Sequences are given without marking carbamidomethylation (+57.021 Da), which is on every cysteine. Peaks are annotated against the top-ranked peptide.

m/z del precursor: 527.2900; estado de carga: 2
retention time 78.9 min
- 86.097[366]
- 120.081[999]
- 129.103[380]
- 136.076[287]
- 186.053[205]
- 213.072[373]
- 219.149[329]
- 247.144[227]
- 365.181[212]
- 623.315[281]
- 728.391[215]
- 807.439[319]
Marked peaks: 623.315 y5, 807.439 y7 +AL, 247.144 b2 +VF, 219.149 a2, 86.097 L/I immonium, 120.081 F immonium, 136.076 Y immonium
Peptide call: VFALYDAVR
Probability correct: 90%
Formula: C50H76N12O13; Precursor mass error: -0.0 ppm; Cleavages seen: 2 of 8; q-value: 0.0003; Precursor neutral mass: 1052.565 Da; Residues whose order the peaks leave open: V1-F2, A3-L4, Y5-R9

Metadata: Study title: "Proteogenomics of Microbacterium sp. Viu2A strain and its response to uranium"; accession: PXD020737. Derived from Microbacterium sp. Digested with trypsin. Data were collected on Q Exactive HF.